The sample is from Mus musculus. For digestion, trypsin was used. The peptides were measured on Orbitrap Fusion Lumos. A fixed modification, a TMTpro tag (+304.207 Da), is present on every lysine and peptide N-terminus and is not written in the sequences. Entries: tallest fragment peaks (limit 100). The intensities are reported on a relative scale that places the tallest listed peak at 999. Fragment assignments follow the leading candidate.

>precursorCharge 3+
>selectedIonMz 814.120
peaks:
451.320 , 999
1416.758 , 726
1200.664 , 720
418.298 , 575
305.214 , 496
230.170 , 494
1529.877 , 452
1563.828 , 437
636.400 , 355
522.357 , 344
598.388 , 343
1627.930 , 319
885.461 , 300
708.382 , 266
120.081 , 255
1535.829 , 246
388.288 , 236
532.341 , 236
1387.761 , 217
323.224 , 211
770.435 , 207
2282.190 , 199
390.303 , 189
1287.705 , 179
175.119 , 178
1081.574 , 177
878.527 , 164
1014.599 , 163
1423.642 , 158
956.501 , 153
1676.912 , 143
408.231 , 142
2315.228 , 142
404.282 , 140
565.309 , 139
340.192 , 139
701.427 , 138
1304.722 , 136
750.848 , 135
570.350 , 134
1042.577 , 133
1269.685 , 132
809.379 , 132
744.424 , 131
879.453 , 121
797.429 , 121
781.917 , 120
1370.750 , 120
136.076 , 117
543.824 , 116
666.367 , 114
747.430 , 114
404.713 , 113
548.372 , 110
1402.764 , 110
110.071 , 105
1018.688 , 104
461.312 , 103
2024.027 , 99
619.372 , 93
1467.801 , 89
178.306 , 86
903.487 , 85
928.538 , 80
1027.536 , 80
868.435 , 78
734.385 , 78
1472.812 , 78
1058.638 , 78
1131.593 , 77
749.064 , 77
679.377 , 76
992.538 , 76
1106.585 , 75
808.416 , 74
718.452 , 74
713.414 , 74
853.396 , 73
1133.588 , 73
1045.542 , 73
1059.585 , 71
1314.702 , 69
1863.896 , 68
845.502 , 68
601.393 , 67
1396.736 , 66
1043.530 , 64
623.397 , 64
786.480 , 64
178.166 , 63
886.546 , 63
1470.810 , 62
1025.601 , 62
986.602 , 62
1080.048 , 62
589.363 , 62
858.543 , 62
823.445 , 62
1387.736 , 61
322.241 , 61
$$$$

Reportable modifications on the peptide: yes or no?
Nope.

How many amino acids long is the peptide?
17 residues.

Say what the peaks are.
  451.32 y1
  522.36 y2
  636.40 y3
  878.53 y5
  1025.60 y6
  461.31 b1
  718.45 b4
  886.55 b6
  1014.60 b7
  1200.66 b9
  1287.71 b10
  708.38 b11++
  781.92 b12++
  619.37 y3-NH3
  747.43 y4-H2O
  701.43 b4-NH3
  1269.69 b10-H2O
  858.54 a6
  986.60 a7
  120.08 immonium F
  305.21 tag ion

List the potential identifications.
* RGLSPAQADSQFLENAK - 0.99

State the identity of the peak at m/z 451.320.
For m/z 451.320, the assignment is y1: the last residue (K), charge 1+.